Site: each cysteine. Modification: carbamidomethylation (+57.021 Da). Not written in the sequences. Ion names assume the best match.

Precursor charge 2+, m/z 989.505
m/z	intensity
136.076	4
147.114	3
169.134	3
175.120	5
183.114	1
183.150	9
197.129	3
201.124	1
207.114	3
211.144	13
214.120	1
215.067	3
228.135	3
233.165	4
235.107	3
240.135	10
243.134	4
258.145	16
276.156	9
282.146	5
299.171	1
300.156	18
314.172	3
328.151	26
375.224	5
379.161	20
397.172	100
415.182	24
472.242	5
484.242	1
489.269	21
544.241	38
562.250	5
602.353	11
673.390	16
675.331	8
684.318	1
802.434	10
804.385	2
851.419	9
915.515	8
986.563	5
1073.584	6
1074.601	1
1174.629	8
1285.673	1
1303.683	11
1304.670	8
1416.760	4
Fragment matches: 147.114 is y1 +K, 276.156 is y2 +E, 375.224 is y3 +V, 489.269 is y4 +N, 602.353 is y5 +L, 673.390 is y6 +A, 802.434 is y7 +E, 915.515 is y8 +L, 986.563 is y9 +A, 1073.584 is y10 +S, 1174.629 is y11 +T, 1303.683 is y12 +E, 1416.760 is y13 +I, 215.067 is b2 +[Formyl]-EG, 328.151 is b3 +L, 415.182 is b4 +S, 562.250 is b5 +F, 675.331 is b6 +I, 804.385 is b7 +E, 258.145 is y2-H2O, 472.242 is y4-NH3, 1285.673 is y12-H2O, 397.172 is b4-H2O, 544.241 is b5-H2O, 300.156 is a3, 183.114 is internal LS-H2O, 201.124 is internal LS, 207.114 is internal SF-CO, 214.120 is internal NV, 228.135 is internal LN, 235.107 is internal SF, 243.134 is internal IE, 299.171 is internal ALN, 314.172 is internal ALE
First choice: [Formyl]-EGLSFIETSALEALNVEK
Confidence: 85%
Backbone bonds with an ion: 16 of 17
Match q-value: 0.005
Observed mass: 1976.995 Da
Order taken from the database: E1-G2

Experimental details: Organism(s): Arabidopsis thaliana. The sample: strain: Col-0; material: roots; treatment: naphthyl acetic acid; dose: 5 µM; time: 3 days after treatment (17 days growth); medium: 0.3x Murashige and Skoog, 1% sucrose, liquid; extract: anti-GFP co-immunoprecipitation of crosslinked microsomes. The protein sample was treated with trypsin for digestion. Analysis was carried out on Q Exactive.